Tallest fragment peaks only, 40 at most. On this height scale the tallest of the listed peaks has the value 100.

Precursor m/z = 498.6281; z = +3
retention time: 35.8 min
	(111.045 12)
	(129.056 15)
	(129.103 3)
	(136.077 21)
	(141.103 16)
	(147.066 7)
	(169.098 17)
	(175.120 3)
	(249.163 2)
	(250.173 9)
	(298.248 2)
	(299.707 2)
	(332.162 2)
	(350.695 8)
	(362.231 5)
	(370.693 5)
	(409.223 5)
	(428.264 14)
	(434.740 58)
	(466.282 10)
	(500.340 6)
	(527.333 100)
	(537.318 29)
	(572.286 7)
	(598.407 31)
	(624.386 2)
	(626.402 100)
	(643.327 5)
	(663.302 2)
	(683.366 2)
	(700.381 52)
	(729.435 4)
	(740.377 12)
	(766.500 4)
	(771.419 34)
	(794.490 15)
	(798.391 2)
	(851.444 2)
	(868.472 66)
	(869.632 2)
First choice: ARSLVVPAYAYRK
Confidence: 0.99
Modified residues: none | From protein: Sialidase-2 (NEU2, Q9Y3R4) | Residues: 171-183 | Observed mass: 1492.862 Da
Interpreted peaks:
	(111.045 12) [none]
	(129.056 15) [none]
	(129.103 3) [y1-H2O]
	(136.077 21) [imm(Y)]
	(141.103 16) [int(PA-CO)]
	(147.066 7) [none]
	(169.098 17) [int(PA)]
	(175.120 3) [none]
	(249.163 2) [none]
	(250.173 9) [none]
	(298.248 2) [none]
	(299.707 2) [none]
	(332.162 2) [int(PAY)]
	(350.695 8) [y5++]
	(362.231 5) [b7++]
	(370.693 5) [none]
	(409.223 5) [none]
	(428.264 14) [b4]
	(434.740 58) [y7++]
	(466.282 10) [y3]
	(500.340 6) [none]
	(527.333 100) [b5]
	(537.318 29) [y4]
	(572.286 7) [none]
	(598.407 31) [a6]
	(624.386 2) [none]
	(626.402 100) [b6]
	(643.327 5) [none]
	(663.302 2) [none]
	(683.366 2) [none]
	(700.381 52) [y5]
	(729.435 4) [none]
	(740.377 12) [none]
	(766.500 4) [a8]
	(771.419 34) [y6]
	(794.490 15) [b8]
	(798.391 2) [none]
	(851.444 2) [y7-NH3]
	(868.472 66) [y7]
	(869.632 2) [none]

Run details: The analysed material came from Homo sapiens. Proteolytic enzyme: trypsin. The technique used to fragment the peptides was HCD.